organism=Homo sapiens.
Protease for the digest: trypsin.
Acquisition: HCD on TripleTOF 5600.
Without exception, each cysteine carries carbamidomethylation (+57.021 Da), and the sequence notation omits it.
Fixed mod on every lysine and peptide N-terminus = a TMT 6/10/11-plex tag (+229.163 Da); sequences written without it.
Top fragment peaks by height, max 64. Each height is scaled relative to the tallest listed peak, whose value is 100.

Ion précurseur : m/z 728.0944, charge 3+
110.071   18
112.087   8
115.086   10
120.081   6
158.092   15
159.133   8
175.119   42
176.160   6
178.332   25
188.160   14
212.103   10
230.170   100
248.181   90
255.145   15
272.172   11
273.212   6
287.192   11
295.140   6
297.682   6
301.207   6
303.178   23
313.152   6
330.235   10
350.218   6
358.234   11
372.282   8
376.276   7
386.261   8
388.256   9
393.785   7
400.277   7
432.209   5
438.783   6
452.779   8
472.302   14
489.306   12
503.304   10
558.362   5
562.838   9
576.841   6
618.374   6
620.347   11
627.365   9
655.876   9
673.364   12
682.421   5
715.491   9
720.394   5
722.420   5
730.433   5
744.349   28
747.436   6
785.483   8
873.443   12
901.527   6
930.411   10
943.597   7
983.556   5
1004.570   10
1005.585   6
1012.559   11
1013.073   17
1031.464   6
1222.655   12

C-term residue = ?
The residue is arginine (R).

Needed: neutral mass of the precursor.
2181.261 Da, where the mass equals 3 times (m/z − 1.00728).

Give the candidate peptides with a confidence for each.
QKVEPLRAELQEGAR
How sure: 0.99

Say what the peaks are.
immonium R-NH3 112.087
y1-NH3 158.092
y1 175.119
intact tag 230.170
y3 303.178
a1 330.235
b4++ 472.302
y11++ 620.347
y6 673.364
b8-NH3++ 682.421
b2 715.491
precursor-NH3+++ 722.420
y8 873.443
b4 943.597
y11-NH3 1222.655

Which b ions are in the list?
b2 and b4.

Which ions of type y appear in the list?
y1, y3, y6, y8 and y11.

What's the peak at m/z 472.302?
m/z 472.302 corresponds to b4++, i.e. the first 4 residues (QKVE), charge 2+.